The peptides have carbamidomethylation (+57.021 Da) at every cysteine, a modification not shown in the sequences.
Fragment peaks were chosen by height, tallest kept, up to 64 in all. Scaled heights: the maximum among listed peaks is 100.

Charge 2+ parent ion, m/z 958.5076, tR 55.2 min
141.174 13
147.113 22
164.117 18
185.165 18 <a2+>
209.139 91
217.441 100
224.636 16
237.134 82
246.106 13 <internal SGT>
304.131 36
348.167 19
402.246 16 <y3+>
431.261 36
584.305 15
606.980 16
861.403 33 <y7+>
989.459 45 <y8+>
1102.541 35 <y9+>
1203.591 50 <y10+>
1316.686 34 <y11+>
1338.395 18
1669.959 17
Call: VLSGTAALTIQSQEDNLR
Estimated probability: 0.90
Intensity explained: 33% | Backbone bonds with an ion: 6 of 17 | Protein match: Leukotriene A-4 hydrolase (LTA4H, Q3SZH7)

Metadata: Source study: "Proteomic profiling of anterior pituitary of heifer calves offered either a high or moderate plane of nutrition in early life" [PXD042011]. Species: Bos taurus. Cleaved with trypsin. Which instrument and fragmentation? Q Exactive HF and HCD.